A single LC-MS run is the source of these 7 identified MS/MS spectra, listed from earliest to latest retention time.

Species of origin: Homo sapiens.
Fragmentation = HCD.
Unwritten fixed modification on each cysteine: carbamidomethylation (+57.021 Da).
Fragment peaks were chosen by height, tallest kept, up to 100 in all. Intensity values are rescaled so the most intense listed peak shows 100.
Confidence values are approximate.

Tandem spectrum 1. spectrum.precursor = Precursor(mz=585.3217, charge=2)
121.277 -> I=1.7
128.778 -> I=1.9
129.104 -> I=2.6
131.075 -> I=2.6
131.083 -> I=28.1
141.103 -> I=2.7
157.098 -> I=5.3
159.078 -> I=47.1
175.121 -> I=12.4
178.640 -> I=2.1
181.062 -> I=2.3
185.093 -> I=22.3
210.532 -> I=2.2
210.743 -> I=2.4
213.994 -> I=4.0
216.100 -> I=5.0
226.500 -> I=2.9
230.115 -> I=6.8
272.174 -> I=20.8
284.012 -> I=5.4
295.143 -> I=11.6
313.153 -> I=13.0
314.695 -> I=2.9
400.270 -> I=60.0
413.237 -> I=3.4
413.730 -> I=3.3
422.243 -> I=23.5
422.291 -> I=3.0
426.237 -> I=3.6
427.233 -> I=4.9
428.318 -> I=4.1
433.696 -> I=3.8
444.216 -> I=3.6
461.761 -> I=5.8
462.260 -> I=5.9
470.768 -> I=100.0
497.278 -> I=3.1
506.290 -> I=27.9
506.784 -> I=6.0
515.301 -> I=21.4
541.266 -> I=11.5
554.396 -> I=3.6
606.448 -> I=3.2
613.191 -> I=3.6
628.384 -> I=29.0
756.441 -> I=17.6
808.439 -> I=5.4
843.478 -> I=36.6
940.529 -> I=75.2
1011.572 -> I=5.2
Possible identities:
#1 SAAPSQLDKPR - almost certain
Residues the ladder does not order: S1-A2
Ion assignments: a2 131.083 | int PS-28 157.098 | b2 159.078 | y1 175.121 | int PS 185.093 | int SQ 216.100 | b3 230.115 | y2 272.174 | int PSQ-18 295.143 | int PSQ 313.153 | y5(2+) 314.695 | y3 400.270 | y7-18(2+) 413.237 | y7-17(2+) 413.730 | y7(2+) 422.243 | int PSQL 426.237 | int SQLD 444.216 | y8-18(2+) 461.761 | y8-17(2+) 462.260 | y8(2+) 470.768 | y9(2+) 506.290 | y4 515.301 | int PSQLD 541.266 | y5 628.384 | y6 756.441 | y7 843.478 | y8 940.529 | y9 1011.572

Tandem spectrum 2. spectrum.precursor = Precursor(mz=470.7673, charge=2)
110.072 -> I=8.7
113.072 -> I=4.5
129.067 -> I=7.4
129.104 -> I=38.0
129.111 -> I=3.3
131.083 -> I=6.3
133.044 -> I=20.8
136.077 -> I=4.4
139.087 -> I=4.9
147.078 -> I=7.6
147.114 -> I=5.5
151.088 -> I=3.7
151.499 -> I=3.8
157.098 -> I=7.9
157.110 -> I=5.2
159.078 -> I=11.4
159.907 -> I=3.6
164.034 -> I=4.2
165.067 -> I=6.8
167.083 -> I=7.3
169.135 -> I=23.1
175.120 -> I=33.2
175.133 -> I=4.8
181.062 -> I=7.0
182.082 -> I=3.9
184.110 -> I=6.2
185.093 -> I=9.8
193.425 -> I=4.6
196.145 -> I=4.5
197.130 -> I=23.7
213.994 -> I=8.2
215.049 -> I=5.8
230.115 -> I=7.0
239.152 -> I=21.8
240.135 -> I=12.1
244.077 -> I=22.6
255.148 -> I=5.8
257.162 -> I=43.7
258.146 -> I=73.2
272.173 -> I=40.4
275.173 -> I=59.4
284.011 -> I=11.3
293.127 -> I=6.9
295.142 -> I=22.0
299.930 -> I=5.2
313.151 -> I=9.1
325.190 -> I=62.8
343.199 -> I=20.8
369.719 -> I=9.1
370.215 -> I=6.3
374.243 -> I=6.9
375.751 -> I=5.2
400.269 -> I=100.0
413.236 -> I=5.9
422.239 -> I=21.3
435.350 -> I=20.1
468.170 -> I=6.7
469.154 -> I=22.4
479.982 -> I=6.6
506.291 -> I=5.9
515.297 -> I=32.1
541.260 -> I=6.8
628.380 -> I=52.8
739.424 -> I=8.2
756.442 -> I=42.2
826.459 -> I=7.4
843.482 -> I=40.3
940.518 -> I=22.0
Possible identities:
#1 PSQLDKPR - almost certain
Residues the ladder does not order: none
Ion assignments: a2 157.098 | y1-18 157.110 | b2-18 167.083 | y1 175.120 | b2 185.093 | y2-17 255.148 | y2 272.173 | b3-18 295.142 | b3 313.151 | y6-18(2+) 369.719 | y6-17(2+) 370.215 | y3 400.269 | y7-18(2+) 413.236 | y7(2+) 422.239 | y4 515.297 | b5 541.260 | y5 628.380 | y6-17 739.424 | y6 756.442 | y7 843.482

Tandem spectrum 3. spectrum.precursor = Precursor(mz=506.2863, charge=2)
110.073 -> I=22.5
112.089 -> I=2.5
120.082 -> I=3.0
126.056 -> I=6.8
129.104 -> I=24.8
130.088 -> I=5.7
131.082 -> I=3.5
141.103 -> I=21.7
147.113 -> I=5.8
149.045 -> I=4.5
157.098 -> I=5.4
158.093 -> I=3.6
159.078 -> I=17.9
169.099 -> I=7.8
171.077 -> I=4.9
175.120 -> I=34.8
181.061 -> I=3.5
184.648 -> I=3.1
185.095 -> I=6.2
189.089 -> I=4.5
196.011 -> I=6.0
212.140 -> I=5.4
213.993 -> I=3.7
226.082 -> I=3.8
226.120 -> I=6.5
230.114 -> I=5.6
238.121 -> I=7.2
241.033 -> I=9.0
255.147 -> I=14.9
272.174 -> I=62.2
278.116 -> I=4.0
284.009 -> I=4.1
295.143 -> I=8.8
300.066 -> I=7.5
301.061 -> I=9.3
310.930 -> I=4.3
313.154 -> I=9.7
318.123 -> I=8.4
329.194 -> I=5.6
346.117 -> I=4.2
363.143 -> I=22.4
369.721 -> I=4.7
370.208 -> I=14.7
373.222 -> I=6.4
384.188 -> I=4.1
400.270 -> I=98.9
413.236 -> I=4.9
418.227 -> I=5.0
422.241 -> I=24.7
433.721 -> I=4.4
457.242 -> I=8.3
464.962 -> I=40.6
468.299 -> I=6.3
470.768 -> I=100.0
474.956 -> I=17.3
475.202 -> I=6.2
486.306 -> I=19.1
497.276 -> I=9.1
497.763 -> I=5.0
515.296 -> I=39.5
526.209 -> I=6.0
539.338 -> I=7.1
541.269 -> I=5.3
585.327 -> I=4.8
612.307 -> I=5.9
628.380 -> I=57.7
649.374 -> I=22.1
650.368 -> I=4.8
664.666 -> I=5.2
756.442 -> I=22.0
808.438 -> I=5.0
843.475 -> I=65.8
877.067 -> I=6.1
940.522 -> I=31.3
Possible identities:
#1 APSQLDKPR - almost certain
Residues the ladder does not order: none
Ion assignments: immonium R-17 112.089 | a2 141.103 | int PS-28 157.098 | y1-17 158.093 | b2 169.099 | y1 175.120 | int PS 185.095 | b3-18 238.121 | y2-17 255.147 | y2 272.174 | int PSQ-18 295.143 | int PSQ 313.154 | y6-18(2+) 369.721 | y6-17(2+) 370.208 | b4 384.188 | y3 400.270 | y7-18(2+) 413.236 | y7(2+) 422.241 | y8(2+) 470.768 | b5 497.276 | y4 515.296 | int PSQLD 541.269 | b6 612.307 | y5 628.380 | y6 756.442 | y7 843.475 | y8 940.522

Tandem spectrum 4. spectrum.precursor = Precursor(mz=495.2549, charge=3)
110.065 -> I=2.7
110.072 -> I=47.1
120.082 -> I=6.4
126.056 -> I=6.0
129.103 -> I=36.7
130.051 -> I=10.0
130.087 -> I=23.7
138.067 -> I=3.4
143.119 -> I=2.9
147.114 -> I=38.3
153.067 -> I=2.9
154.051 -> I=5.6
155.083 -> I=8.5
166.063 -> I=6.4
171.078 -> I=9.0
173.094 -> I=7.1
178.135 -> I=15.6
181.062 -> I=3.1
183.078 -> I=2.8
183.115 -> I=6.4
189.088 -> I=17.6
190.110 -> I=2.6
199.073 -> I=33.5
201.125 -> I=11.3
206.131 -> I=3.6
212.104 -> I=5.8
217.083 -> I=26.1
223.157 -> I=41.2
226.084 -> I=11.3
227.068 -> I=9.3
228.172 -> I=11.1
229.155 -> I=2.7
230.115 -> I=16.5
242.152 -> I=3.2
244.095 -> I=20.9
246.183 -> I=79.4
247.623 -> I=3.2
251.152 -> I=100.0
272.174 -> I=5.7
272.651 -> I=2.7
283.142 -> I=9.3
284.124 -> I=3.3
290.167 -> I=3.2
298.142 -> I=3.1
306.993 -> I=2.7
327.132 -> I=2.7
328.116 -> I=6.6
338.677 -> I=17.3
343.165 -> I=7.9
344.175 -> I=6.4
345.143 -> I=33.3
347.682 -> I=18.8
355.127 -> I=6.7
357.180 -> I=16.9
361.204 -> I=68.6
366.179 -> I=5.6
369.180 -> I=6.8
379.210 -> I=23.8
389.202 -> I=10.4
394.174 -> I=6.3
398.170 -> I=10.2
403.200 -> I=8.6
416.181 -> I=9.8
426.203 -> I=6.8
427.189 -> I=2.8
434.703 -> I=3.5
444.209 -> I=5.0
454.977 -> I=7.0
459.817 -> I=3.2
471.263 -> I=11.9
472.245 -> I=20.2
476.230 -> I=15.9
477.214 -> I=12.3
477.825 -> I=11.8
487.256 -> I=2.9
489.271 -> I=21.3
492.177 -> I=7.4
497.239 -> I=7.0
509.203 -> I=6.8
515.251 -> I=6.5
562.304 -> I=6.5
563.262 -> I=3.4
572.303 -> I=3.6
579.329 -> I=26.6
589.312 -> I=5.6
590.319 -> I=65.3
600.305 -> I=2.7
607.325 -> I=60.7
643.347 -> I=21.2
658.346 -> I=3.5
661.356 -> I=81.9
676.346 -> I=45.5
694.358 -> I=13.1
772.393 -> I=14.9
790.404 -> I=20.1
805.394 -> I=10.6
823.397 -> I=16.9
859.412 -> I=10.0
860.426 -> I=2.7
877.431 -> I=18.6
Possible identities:
#1 HLQDLSEATQDVK - almost certain
Organism: Homo sapiens; Residues the ladder does not order: H1-L2, Q10-D11
Ion assignments: immonium H 110.072 | y1-18 129.103 | y1-17 130.087 | y1 147.114 | int AT-18 155.083 | int AT 173.094 | int LS-18 183.115 | int SE-28 189.088 | b3(2+) 190.110 | int SE-18 199.073 | int LS 201.125 | int TQ-18 212.104 | int SE 217.083 | a2 223.157 | y2-18 228.172 | y2-17 229.155 | int TQ 230.115 | int LQ 242.152 | int QD 244.095 | y2 246.183 | b4(2+) 247.623 | b2 251.152 | int TQD-18 327.132 | b6-18(2+) 338.677 | int QDV 343.165 | int TQD 345.143 | b6(2+) 347.682 | int LQD 357.180 | b3 379.210 | b7-18(2+) 403.200 | int ATQD 416.181 | int QDLS 444.209 | y4-18 471.263 | y4-17 472.245 | b4-18 476.230 | b4-17 477.214 | y4 489.271 | y5-18 572.303 | a5 579.329 | b5-18 589.312 | y5 590.319 | b5 607.325 | y6-18 643.347 | y6 661.356 | b6-18 676.346 | b6 694.358 | y7-18 772.393 | y7 790.404 | b7-18 805.394 | b7 823.397 | y8 877.431

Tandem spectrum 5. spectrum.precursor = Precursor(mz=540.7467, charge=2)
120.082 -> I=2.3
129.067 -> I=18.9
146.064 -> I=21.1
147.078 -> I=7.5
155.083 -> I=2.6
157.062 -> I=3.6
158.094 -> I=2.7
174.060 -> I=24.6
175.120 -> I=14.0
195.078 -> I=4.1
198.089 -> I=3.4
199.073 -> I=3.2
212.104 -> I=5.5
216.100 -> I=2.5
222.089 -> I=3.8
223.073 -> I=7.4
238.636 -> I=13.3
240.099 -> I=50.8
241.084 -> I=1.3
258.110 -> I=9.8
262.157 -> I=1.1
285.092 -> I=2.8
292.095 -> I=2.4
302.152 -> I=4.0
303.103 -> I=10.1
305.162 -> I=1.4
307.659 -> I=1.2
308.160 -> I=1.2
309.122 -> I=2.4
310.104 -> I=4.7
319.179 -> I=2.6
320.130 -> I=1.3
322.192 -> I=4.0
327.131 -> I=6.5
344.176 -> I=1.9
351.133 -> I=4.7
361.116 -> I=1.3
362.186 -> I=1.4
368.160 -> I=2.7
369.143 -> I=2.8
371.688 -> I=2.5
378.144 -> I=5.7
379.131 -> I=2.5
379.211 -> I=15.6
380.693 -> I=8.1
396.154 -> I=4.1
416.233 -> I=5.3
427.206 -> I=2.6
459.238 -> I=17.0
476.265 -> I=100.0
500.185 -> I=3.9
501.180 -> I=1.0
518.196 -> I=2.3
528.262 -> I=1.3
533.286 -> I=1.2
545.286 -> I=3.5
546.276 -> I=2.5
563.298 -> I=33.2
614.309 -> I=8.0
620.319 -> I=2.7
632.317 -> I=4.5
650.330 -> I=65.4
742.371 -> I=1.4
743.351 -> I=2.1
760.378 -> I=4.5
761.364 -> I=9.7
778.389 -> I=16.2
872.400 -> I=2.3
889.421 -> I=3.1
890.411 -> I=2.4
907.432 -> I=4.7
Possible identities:
#1 (ac)-MEQSSPGFR - almost certain
Organism: Homo sapiens; Residues the ladder does not order: none
Ion assignments: immonium F 120.082 | a1 146.064 | int PG 155.083 | y1-17 158.094 | b1 174.060 | y1 175.120 | int QS-18 198.089 | int QS 216.100 | y4(2+) 238.636 | int EQ-18 240.099 | int EQ 258.110 | b2-18 285.092 | int PGF 302.152 | b2 303.103 | y2-17 305.162 | y2 322.192 | y3-17 362.186 | y3 379.211 | y7-18(2+) 380.693 | y4-17 459.238 | y4 476.265 | b4-18 500.185 | b4 518.196 | y5-18 545.286 | y5-17 546.276 | y5 563.298 | y6-18 632.317 | y6 650.330 | y7-18 760.378 | y7-17 761.364 | y7 778.389 | y8-18 889.421 | y8-17 890.411 | y8 907.432

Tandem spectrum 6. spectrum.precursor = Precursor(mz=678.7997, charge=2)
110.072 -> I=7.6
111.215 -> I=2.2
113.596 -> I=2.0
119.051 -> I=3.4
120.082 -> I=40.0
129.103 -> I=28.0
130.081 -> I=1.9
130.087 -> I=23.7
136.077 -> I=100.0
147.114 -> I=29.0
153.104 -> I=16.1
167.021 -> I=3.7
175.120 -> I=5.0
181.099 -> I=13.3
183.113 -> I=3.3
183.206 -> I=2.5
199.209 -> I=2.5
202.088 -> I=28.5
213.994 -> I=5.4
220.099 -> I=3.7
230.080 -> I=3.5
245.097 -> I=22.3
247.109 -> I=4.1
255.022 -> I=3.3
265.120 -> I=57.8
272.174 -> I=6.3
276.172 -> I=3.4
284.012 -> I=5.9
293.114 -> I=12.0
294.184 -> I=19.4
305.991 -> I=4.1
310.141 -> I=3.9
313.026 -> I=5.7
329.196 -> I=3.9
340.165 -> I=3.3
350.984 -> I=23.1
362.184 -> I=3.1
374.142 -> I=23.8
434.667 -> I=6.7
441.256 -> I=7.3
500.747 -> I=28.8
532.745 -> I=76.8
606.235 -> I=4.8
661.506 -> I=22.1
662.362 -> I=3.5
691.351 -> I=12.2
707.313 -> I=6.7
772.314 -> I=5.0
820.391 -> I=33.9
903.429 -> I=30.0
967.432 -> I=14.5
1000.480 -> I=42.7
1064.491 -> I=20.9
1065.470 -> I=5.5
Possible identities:
#1 YEPM(ox)ESYFFK - almost certain
Organism: Homo sapiens; Residues the ladder does not order: Y1-E2, S6-Y7
Ion assignments: immonium F 120.082 | y1-18 129.103 | y1-17 130.087 | immonium Y 136.077 | y1 147.114 | int PM(ox) 245.097 | a2 265.120 | y2-18 276.172 | b2 293.114 | y2 294.184 | int EPM(ox) 374.142 | y3 441.256 | y8-64(2+) 500.747 | y8(2+) 532.745 | y5 691.351 | y6 820.391 | y7-64 903.429 | y7 967.432 | y8-64 1000.480 | y8 1064.491

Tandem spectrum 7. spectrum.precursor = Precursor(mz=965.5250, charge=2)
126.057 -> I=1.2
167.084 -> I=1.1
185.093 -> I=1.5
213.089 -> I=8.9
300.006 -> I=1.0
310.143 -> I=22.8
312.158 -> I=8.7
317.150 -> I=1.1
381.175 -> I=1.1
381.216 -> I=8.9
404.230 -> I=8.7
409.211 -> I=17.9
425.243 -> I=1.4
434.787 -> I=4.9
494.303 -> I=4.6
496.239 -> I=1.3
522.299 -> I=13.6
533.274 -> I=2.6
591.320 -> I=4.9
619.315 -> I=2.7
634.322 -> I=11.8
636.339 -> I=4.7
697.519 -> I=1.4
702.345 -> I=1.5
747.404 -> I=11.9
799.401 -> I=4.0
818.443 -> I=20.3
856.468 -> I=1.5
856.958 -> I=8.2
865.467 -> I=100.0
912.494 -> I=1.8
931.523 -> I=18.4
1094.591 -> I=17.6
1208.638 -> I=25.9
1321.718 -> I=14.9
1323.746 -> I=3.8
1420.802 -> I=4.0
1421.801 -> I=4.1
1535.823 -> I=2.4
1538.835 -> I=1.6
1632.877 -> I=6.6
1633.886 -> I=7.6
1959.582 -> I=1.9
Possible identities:
#1 LSPPDVINYLALTEATGR - almost certain
Organism: Homo sapiens; Residues the ladder does not order: L1-S2, A15-R18
Ion assignments: int SP-18 167.084 | int SP 185.093 | int PD 213.089 | int PPD 310.143 | int PDV 312.158 | y4 404.230 | int PPDV 409.211 | int PDVI 425.243 | int PPDVI 522.299 | y5 533.274 | b6-18 591.320 | y6 634.322 | int PPDVIN 636.339 | y7 747.404 | y8 818.443 | y16-18(2+) 856.468 | y16-17(2+) 856.958 | y16(2+) 865.467 | y9 931.523 | y10 1094.591 | y11 1208.638 | y12 1321.718 | y13 1420.802 | y13 M+1 1421.801 | y14 1535.823 | y15 1632.877 | y15 M+1 1633.886